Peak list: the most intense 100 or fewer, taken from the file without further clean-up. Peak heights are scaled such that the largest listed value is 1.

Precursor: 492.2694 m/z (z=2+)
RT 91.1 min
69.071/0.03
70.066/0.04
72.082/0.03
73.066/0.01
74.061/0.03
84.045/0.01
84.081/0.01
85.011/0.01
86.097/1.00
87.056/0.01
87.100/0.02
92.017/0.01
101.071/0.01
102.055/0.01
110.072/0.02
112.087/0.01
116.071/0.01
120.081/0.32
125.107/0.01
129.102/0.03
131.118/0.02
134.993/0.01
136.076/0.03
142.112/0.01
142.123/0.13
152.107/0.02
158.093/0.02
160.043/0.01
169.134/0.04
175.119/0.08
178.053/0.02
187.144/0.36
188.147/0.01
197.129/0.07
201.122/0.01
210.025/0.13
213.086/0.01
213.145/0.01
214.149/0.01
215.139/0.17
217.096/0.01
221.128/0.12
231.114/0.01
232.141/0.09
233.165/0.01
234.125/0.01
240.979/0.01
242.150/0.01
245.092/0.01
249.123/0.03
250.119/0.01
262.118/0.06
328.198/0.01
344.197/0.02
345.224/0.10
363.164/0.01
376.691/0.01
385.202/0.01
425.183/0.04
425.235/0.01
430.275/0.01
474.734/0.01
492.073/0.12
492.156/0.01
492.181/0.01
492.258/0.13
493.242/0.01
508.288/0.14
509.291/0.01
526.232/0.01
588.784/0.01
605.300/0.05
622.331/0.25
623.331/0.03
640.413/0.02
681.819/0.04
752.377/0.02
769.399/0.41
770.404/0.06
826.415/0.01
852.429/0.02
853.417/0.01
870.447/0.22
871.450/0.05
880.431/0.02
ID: ITFNYLGR [very strong]
PTMs: none
Backbone bonds with an ion: 7 of 7
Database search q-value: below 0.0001
Residues the ladder does not order: none
Ion assignments:
175.12  y1
232.14  y2
345.22  y3
508.29  y4
622.33  y5
769.40  y6
385.20  y6 2+
870.45  y7
215.14  b2
158.09  y1-NH3
328.20  y3-NH3
605.30  y5-NH3
752.38  y6-NH3
376.69  y6-NH3 2+
852.43  y7-H2O
853.42  y7-NH3
197.13  b2-H2O
344.20  b3-H2O
187.14  a2
221.13  int TF-CO
231.11  int TF-H2O
234.13  int FN-CO
249.12  int TF
262.12  int FN
363.16  int TFN
425.18  int FNY
526.23  int TFNY
74.06  immonium T
86.10  immonium L/I
87.06  immonium N
112.09  immonium R-NH3
120.08  immonium F
136.08  immonium Y
87.10  immonium L/I 13C
188.15  a2 13C
509.29  y4 13C
623.33  y5 13C
770.40  y6 13C
871.45  y7 13C

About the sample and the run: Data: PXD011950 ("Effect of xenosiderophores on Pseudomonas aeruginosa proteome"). Origin (species): Pseudomonas aeruginosa PAO1. The sample: strain: PAO1; material: cell lysate; medium: iron-starvation medium. Peptides were generated by digestion with trypsin. For these measurements the instrument was Q Exactive.